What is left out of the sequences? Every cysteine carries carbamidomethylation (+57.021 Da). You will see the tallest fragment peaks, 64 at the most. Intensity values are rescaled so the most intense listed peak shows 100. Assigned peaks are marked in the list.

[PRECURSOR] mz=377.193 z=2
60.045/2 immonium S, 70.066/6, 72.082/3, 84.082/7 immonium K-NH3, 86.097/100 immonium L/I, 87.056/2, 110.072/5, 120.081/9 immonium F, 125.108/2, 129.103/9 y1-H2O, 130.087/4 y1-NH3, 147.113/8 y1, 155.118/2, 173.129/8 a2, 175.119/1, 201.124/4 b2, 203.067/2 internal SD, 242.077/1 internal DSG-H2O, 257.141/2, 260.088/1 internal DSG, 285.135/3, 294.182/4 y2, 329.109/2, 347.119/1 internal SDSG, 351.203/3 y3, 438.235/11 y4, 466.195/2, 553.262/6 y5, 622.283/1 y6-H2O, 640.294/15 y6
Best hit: LSDSGFK - 0.90; LSDGSFK - 0.05
Another sequence also explains some of the peaks.
Modified residues: none
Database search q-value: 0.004
Protein match: Complement C5 (C5, P06684)
Taxon: Mus musculus
Observed mass: 752.371 Da

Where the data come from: Species: Mus musculus. Experimental condition: strain: GAN-KP gastric cancer cells; material: extracellular vesicles from conditioned medium. Proteins were subjected to digestion with trypsin. Instrument | Q Exactive.